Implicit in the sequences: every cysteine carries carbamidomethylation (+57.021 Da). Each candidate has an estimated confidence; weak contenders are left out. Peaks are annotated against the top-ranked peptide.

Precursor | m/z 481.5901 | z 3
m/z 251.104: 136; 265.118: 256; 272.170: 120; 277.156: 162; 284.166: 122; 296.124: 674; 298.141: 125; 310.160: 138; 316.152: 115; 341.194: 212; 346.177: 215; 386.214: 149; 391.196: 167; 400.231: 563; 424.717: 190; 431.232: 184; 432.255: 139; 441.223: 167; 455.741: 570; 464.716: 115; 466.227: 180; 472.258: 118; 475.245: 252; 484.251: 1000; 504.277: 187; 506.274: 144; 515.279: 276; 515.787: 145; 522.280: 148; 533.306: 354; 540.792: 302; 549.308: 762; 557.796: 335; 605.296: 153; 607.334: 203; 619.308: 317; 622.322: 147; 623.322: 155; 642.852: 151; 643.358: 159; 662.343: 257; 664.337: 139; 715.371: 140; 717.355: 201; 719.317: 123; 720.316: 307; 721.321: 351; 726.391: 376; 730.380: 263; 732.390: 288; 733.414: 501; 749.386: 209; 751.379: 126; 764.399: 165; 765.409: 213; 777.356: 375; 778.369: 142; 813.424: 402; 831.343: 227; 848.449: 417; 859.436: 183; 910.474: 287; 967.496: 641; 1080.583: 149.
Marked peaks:
y3+ +PQR 400.231
y5+ +KD 643.358
y6+ +S 730.380
y7+ +E 859.436
y10++ +AAL 557.796
y11++ +V 607.334
y12++ +A 642.852
b11++ 522.280
Possible peptides:
  ASAVAALESKDPQR: 0.90
Mods: none; Calculated monoisotopic mass: 1441.7525 Da; Share of listed intensity explained: 12%; Bond coverage: 7 of 13; From protein: Polyketide synthase (BHS09_17790, A0AAE6G0K0); Residues: 510-523; Observed mass: 1441.748 Da; Residues the ladder does not order: A1-S2, A5-L7, K10-D11, P12-R14

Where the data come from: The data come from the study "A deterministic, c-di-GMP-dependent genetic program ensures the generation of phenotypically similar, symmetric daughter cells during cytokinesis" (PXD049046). Taxonomy: Myxococcus xanthus. Recorded for this sample: material: cells; treatment: biotin 100 µM and cephalexin 35 µg/ml; time: 4 h; medium: 1% CTT liquid medium; extract: streptavidin enrichment of biotinylated proteins, on-bead tryptic digest. Digestion of the proteins employed trypsin. Note that the data were acquired on Orbitrap Exploris 480 with HCD fragmentation.